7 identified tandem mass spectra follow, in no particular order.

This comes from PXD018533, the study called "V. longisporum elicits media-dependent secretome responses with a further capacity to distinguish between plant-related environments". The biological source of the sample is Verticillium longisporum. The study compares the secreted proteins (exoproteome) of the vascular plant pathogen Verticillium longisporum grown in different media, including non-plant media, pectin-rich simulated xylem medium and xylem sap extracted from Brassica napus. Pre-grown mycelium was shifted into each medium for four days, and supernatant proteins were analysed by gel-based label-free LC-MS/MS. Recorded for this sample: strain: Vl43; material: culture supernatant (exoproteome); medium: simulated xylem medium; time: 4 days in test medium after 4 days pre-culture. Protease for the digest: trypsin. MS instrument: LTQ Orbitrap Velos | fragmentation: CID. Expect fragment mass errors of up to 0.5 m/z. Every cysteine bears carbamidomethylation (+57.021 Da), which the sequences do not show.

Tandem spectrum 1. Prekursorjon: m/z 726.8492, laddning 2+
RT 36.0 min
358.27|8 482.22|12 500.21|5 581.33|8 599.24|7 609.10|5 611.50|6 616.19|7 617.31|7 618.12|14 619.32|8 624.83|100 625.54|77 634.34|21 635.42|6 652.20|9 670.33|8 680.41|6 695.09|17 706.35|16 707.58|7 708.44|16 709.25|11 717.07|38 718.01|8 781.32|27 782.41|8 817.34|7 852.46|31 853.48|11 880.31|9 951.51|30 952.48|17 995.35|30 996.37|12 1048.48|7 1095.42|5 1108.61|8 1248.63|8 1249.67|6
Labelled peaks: 358.27 = y(3) +NPK; 1048.48 = y(9); 1095.42 = b(9); 817.34 = b(7)-H2O; 618.12 = y(5) or y(10)++
Top hit: AFWSNTQLM[Oxidation]NPK - 90%
Modified residues: oxidation on M9; Measured neutral mass: 1451.684 Da

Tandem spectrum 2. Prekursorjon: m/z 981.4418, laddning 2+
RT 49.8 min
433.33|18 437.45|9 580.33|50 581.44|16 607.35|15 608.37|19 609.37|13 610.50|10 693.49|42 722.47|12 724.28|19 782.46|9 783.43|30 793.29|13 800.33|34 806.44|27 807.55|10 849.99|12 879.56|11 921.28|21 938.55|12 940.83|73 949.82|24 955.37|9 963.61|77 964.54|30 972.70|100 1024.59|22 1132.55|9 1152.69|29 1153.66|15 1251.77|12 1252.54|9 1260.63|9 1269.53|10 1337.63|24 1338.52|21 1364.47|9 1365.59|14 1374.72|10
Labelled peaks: 433.33 = y(3) +EER; 580.33 = y(4) +F; 693.49 = y(5) +I; 806.44 = y(6) +I; 1024.59 = y(8) +SM; 1152.69 = y(10) +GA; 1337.63 = y(13) +GGA; 800.33 = y(15)++ +FD; 938.55 = b(10); 1269.53 = b(13) +SMI; 607.35 = b(5)-H2O; 608.37 = b(5)-NH3; 722.47 = b(7)-NH3; 793.29 = b(8)-NH3; 1365.59 = b(14)-NH3; 782.46 = a(8); 972.70 = p-H2O++; 581.44 = y(4) isotope; 807.55 = y(6) isotope; 1153.66 = y(10) isotope; 1338.52 = y(13) isotope
Top hit: QM[Oxidation]SFDGGAGASMIIFEER - 90%
Modified residues: oxidation on M2; Taxon: Verticillium longisporum; Measured neutral mass: 1960.869 Da

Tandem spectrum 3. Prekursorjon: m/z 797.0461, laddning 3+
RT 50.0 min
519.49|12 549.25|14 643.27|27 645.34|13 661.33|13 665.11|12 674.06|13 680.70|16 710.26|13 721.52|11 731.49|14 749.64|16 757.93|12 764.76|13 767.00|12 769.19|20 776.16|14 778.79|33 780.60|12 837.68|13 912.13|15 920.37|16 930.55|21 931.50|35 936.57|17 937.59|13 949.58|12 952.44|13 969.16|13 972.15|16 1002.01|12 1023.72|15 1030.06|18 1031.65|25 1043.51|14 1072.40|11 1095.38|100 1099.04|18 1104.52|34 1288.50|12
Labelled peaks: 710.26 = y(5); 1043.51 = y(8) +EGF; 643.27 = y(11)++ +GQG; 1002.01 = y(18)++; 1095.38 = y(20)++ +DA; 1104.52 = b(11); 645.34 = b(13)++ +GQ; 674.06 = b(14)++ +G; 767.00 = b(16)++ +EG; 969.16 = b(19)++ +FQE; 1099.04 = b(21)-H2O++
Top hit: TVDAELAHGPLGQGEGFQEFMR - 90%
Modified residues: none; Measured neutral mass: 2388.116 Da

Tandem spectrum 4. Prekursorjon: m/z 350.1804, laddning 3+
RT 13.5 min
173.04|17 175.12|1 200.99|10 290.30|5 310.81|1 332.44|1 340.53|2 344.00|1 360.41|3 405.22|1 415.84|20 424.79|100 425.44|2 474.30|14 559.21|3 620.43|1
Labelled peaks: 290.30 = y(2) +DR; 620.43 = y(5) +SKD; 360.41 = y(6)++ +V; 424.79 = y(7)++ +E; 474.30 = y(8)++ +V; 200.99 = b(2) +TV; 415.84 = y(7)-H2O++; 173.04 = a(2) or y(4)-NH3+++
Top hit: TVEVSKDDR - 99%
Modified residues: none; Measured neutral mass: 1047.519 Da

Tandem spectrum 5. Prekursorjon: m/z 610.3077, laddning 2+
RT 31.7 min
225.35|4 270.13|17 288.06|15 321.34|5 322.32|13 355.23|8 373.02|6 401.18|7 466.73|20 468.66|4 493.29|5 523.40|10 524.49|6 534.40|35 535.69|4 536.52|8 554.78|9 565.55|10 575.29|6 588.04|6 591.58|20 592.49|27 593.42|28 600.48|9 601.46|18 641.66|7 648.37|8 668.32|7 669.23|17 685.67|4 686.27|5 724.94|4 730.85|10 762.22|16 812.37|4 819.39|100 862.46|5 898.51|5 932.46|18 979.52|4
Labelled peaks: 322.32 = y(2) +FR; 534.40 = y(4) +PD; 648.37 = y(5) +N; 762.22 = y(6) +N; 819.39 = y(7) +G; 932.46 = y(8) +I; 466.73 = y(8)++; 523.40 = y(9)++ +L; 288.06 = b(3) +SSL; 401.18 = b(4) +I; 686.27 = b(7) +GNN; 898.51 = b(9) +PD; 270.13 = b(3)-H2O; 668.32 = b(7)-H2O; 669.23 = b(7)-NH3; 601.46 = p-H2O++
Top hit: SSLIGNNPDFR - 99%
Modified residues: none; Measured neutral mass: 1218.601 Da

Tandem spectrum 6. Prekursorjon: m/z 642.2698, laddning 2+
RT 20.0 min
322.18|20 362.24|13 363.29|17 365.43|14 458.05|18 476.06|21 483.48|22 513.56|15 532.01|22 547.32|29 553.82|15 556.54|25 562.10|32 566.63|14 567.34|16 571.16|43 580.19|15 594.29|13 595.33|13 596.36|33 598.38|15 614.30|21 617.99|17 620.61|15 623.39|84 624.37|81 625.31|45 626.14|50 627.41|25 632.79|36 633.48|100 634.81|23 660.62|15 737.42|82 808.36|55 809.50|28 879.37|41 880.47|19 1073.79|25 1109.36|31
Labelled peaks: 322.18 = y(2) +FR; 623.39 = y(5) +DDA; 737.42 = y(6) +N; 808.36 = y(7) +A; 879.37 = y(8) +A; 571.16 = y(10)++ +DM[Oxidation]; 476.06 = b(5); 547.32 = b(6) +A; 1109.36 = b(11); 458.05 = b(5)-H2O; 633.48 = p-H2O++; 809.50 = y(7) isotope; 880.47 = y(8) isotope
Top hit: AADM[Oxidation]AANDDAFR - 99%
Modified residues: oxidation on M4; Taxon: Verticillium longisporum; Measured neutral mass: 1282.525 Da

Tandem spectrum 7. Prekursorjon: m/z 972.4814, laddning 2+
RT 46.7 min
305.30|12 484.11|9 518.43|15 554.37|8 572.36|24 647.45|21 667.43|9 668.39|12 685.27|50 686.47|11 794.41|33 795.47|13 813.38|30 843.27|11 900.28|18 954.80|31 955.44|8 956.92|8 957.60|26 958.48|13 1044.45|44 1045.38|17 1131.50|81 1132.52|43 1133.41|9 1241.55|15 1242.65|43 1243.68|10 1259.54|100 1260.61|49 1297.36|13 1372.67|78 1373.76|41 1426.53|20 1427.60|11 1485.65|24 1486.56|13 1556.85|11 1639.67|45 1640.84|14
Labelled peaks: 305.30 = y(3) +GTK; 518.43 = y(5) +NV; 647.45 = y(6) +E; 794.41 = y(7) +F; 957.60 = y(8) +Y; 1044.45 = y(9) +S; 1131.50 = y(10) +S; 1259.54 = y(11) +Q; 1372.67 = y(12) +I; 1485.65 = y(13) +L; 1556.85 = y(14) +A; 843.27 = y(15)++ +Q; 572.36 = b(6); 685.27 = b(7) +I; 813.38 = b(8) +Q; 900.28 = b(9) +S; 1297.36 = b(12) +SYF; 1426.53 = b(13) +E; 1639.67 = b(15) +NV; 1241.55 = y(11)-H2O; 554.37 = b(6)-H2O; 667.43 = b(7)-H2O; 668.39 = b(7)-NH3; 958.48 = y(8) isotope; 1045.38 = y(9) isotope; 1132.52 = y(10) isotope; 1260.61 = y(11) isotope; 1373.76 = y(12) isotope; 1427.60 = b(13) isotope; 1486.56 = y(13) isotope; 1640.84 = b(15) isotope
Top hit: MGAQALIQSSYFENVGTK - 99%
Modified residues: none; Measured neutral mass: 1942.948 Da